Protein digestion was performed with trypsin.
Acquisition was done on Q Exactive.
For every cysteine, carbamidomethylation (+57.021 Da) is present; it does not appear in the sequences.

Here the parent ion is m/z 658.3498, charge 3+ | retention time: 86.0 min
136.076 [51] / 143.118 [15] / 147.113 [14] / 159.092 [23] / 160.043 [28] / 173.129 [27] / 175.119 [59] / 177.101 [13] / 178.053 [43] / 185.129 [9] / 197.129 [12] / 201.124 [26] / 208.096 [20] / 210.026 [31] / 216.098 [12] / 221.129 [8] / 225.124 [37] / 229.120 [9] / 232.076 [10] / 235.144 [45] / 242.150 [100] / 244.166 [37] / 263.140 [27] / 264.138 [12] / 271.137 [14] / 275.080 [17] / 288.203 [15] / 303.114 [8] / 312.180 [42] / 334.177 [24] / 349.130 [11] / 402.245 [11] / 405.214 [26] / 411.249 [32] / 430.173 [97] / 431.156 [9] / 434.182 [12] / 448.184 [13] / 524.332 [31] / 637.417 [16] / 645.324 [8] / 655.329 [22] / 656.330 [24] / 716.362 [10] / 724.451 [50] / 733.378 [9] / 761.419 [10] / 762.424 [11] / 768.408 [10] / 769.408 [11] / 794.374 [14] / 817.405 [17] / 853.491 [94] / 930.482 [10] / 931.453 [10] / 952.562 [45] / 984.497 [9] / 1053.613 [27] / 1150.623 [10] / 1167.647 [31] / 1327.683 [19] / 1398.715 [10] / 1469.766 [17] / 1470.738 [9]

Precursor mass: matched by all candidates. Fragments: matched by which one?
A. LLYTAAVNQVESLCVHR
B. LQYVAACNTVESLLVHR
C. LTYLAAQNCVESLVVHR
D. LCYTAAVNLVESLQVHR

B; LQYVAACNTVESLLVHR.

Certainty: 0.99
Annotation:
immonium Y: 136.076
internal TV-CO: 173.129
y1: 175.119
internal TV: 201.124
internal NT: 216.098
b2-NH3: 225.124
internal VE: 229.120
internal AC: 232.076
internal YV-CO: 235.144
b2: 242.150
internal YV: 263.140
internal CN: 275.080
internal AAC: 303.114
y2: 312.180
internal YVA: 334.177
b3: 405.214
y3: 411.249
y4: 524.332
y5: 637.417
y6: 724.451
y7: 853.491
y16^2: 930.482
y8: 952.562
y9: 1053.613
y10-NH3: 1150.623
y10: 1167.647
y11: 1327.683
y12: 1398.715
y13: 1469.766